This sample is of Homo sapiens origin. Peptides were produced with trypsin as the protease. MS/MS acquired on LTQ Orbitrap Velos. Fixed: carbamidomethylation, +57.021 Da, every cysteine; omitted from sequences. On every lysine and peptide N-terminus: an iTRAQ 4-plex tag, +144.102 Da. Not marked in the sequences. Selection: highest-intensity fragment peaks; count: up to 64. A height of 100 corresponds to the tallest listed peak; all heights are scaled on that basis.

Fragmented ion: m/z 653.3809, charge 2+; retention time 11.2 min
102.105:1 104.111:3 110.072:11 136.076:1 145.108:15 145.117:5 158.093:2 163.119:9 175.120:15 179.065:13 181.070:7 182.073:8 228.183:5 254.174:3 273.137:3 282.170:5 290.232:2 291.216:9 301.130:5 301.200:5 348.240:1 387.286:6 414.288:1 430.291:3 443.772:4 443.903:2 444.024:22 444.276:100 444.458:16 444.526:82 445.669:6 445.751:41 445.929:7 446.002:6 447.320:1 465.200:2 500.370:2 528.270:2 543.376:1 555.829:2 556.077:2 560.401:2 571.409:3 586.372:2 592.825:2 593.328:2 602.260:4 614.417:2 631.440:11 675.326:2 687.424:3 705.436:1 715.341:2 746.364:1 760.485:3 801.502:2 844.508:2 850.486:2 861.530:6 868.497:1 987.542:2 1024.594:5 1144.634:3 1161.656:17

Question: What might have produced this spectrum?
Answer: HYTEAIKR 99%

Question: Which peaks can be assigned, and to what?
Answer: {"175.120": "y1", "631.440": "y4", "110.072": "imm H", "861.530": "y6", "1024.594": "y7", "282.170": "b1", "254.174": "a1", "760.485": "y5", "430.291": "y2-NH3", "560.401": "y3", "158.093": "y1-NH3", "844.508": "y6-NH3", "614.417": "y4-NH3", "675.326": "b4", "528.270": "b3-H2O", "543.376": "y3-NH3", "447.320": "y2", "746.364": "b5", "136.076": "imm Y"}

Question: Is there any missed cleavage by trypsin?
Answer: The chain stayed uncut after K7, which makes 1.

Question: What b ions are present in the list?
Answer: b1, b4 and b5.

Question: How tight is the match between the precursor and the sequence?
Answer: The calculated value is m/z 653.3795, and the resulting error is +2.1 ppm.